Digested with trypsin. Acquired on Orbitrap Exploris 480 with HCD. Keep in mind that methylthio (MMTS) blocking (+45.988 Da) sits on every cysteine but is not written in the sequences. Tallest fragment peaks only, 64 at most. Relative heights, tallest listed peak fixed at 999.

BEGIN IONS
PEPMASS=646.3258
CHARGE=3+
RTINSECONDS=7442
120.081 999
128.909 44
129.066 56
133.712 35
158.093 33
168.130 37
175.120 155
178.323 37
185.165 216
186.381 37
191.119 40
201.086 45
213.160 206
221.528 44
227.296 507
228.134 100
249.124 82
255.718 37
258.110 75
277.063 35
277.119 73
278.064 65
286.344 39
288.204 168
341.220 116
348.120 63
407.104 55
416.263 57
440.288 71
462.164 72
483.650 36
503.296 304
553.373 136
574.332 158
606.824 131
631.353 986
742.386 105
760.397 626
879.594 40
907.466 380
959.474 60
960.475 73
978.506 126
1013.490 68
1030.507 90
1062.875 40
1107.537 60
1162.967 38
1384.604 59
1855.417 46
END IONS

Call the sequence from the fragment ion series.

Precursor neutral mass is 1935.956 Da (m/z 646.3258, charge state 3+).

Stepping through the y ions from the C-terminus, beginning from water plus a proton (19.018):
y1 175.120: +156.102 = R
y2 288.204: +113.084 = L/I
y3 416.263: +128.059 = Q
y4 503.296: +87.033 = S
y5 574.332: +71.036 = A
y6 631.353: +57.021 = G
y7 760.397: +129.044 = E
y8 907.466: +147.069 = F
y9 978.506: +71.040 = A
y10 1107.537: +129.031 = E
y12 1384.604: +277.067 = tentatively C(+45.99) + Q, order unknown
Step from the last y ion to MH+: 552.36 = an unread stretch

We read the b series from the N-terminus, starting from a proton (1.007):
b2 213.160: +212.153 = tentatively L/I + V, order unknown
b4 440.288: +227.128 = tentatively A + R, or L/I + N, or Q + V, order unknown
b5 553.373: +113.085 = L/I
b ion 959.474: +406.101 = an unread stretch
b ion 1030.507: +71.033 = A

Sequence with mass gaps: <gap 212.153><gap 227.128>L<gap 277.067>EAFEGASQLR. I and L are not distinguished.

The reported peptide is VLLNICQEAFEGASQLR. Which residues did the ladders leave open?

The gap of 212.153 is VL, calculated 212.152.
The gap of 227.128 is LN, calculated 227.127.
The gap of 277.067 is C[Methylthio]Q, calculated 277.055.
Its calculated mass is 1935.955 Da, and the precursor gives 1935.956.

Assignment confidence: 99%
Marked peaks:
  120.081 imm(F)
  129.066 int. GA
  158.093 y1-NH3
  175.120 y1
  185.165 a2
  201.086 int. EA
  213.160 b2
  228.134 int. LN
  249.124 int. FE-CO
  258.110 int. QE
  277.119 int. FE
  278.064 int. CQ
  288.204 y2
  341.220 int. LLN
  407.104 int. CQE
  416.263 y3
  440.288 b4
  503.296 y4
  553.373 b5
  574.332 y5
  631.353 y6
  742.386 y7-H2O
  760.397 y7
  907.466 y8
  959.474 b8
  960.475 b8 M+1
  978.506 y9
  1013.490 b9-NH3
  1030.507 b9
  1107.537 y10
  1384.604 y12